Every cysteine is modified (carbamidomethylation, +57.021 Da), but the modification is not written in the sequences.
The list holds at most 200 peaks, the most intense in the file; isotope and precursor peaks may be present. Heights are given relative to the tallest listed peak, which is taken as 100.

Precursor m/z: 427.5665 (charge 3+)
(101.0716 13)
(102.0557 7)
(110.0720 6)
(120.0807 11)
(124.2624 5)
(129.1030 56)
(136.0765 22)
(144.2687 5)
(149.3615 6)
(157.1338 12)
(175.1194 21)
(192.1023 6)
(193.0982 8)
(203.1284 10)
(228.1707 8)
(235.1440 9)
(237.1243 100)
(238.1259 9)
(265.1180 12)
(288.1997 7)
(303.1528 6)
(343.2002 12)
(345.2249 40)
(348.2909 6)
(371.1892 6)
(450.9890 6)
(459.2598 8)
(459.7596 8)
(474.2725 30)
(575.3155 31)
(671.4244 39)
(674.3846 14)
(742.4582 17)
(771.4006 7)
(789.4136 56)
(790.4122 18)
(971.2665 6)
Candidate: TYVKDVTEGLR
Probability: 0.99
Modifications: none
Molecular formula: C56H93N15O19
Monoisotopic mass: 1279.6772 Da
Precursor error: +0.4 ppm
Intensity explained: 64%
Backbone bonds with an ion: 9 of 10
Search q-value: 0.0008
Annotation:
102.0557,imm E
136.0765,imm Y
175.1194,y(1)
228.1707,int VK
237.1243,a(2)
238.1259,a(2) 13C
265.1180,b(2)
288.1997,y(2)
343.2002,int VKD
345.2249,y(3)
459.2598,y(8)^2
459.7596,y(8)^2 13C
474.2725,y(4)
575.3155,y(5)
674.3846,y(6)
771.4006,y(7)-H2O
789.4136,y(7)
790.4122,y(7) 13C

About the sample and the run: Species listed for the study: Pseudomonas aeruginosa and Achromobacter xylosoxidans. Enzymatic digestion was performed using trypsin. MS/MS acquired on Q Exactive HF.